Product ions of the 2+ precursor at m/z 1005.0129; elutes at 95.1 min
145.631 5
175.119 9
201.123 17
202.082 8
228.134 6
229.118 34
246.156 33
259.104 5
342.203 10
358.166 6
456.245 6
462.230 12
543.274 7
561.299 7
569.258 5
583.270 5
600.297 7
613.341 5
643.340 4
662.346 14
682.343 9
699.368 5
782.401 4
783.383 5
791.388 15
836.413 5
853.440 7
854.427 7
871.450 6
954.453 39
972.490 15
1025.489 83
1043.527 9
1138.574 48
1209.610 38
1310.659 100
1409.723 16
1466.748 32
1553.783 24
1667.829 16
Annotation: y(12) at 1310.659; y(9) at 1025.489; y(10) at 1138.574; y(8) at 954.453; y(11) at 1209.610; b(2) at 229.118; y(2) at 246.156; y(14) at 1466.748; y(15) at 1553.783; a(2) at 201.123; y(13) at 1409.723; y(16) at 1667.829; y(7) at 791.388; y(6) at 662.346; y(4) at 462.230; b(3) at 342.203; b(7)-17 at 682.343; y(1) at 175.119; internal NS at 202.082; b(6) at 600.297; y(5) at 561.299; b(9)-17 at 854.427; b(5) at 543.274; b(9)-18 at 853.440; internal LN at 228.134; b(9) at 871.450; b(4) at 456.245; b(7) at 699.368; internal NSG at 259.104; b(6)-17 at 583.270; b(8)-17 at 783.383; b(8)-18 at 782.401
Top candidate: DLLNSGVTAIAYETVTDAR, very strong, 99%
Mods: none
Molecular formula: C86H141N23O32
Mass error: -0.0 ppm
Matched intensity: 92%
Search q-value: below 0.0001
Protein: Alanine dehydrogenase (Pden_1729, A1B2T2)
Protein's organism: Paracoccus denitrificans
Neutral mass: 2008.011 Da
Residues the ladder does not order: D1-L2, T16-D17

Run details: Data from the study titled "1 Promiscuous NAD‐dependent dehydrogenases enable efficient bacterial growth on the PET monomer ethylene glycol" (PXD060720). Sample species: Paracoccus denitrificans SD1. Recorded for this sample: material: cells. Enzyme: trypsin. Instrument: Orbitrap Exploris 480 (fragmentation by HCD).